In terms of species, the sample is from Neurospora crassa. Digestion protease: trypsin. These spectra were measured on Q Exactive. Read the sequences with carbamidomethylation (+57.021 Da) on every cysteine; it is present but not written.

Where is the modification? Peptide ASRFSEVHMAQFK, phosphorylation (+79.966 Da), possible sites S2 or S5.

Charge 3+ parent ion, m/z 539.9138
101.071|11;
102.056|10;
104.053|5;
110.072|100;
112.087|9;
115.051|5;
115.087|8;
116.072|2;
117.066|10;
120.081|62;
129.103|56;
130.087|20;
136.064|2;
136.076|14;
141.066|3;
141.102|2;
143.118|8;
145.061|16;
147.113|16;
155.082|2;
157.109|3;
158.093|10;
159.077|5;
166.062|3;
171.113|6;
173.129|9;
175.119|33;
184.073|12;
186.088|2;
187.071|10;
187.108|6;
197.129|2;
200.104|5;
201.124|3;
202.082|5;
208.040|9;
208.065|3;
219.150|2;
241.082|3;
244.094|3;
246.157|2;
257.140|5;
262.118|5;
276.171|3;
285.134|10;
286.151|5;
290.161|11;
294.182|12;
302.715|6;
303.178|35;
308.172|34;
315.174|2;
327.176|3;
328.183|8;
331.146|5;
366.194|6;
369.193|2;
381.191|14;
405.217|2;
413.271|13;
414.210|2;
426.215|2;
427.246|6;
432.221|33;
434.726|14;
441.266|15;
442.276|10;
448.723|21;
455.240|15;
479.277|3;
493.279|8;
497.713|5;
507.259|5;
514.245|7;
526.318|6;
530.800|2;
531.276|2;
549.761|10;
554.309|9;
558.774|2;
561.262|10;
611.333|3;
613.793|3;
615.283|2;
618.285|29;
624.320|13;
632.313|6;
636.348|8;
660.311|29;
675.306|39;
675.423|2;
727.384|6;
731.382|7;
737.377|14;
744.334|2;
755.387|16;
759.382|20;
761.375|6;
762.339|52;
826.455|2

The modification sits at S5, so the peptide is ASRFS[Phospho]EVHMAQFK. The assignment to S5 agrees with b3(2+) at 158.093 and b2 at 159.077, while the assignment to S2 does not.

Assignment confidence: 0.95
Also possible: AS[Phospho]RFSEVHMAQFK 0.05
Annotated peaks for the leading candidate:
* 147.11 = y1
* 294.18 = y2
* 493.28 = y4
* 624.32 = y5
* 761.38 = y6
* 381.19 = y6(2+)
* 159.08 = b2
* 158.09 = b3(2+)
* 497.71 = b8(2+)
* 129.10 = y1-H2O
* 130.09 = y1-NH3
* 276.17 = y2-H2O
* 405.22 = y3-NH3
* 141.07 = b2-H2O
* 660.31 = b6-H3PO4
* 759.38 = b7-H3PO4
* 448.72 = b8-H3PO4(2+)
* 514.25 = b9-H3PO4(2+)
* 549.76 = b10-H3PO4(2+)
* 613.79 = b11-H3PO4(2+)
* 507.26 = precursor-H3PO4(3+)
* 331.15 = internal-MAQ
* 101.07 = imm Q
* 102.06 = imm E
* 104.05 = imm M
* 110.07 = imm H
* 112.09 = imm R-NH3
* 120.08 = imm F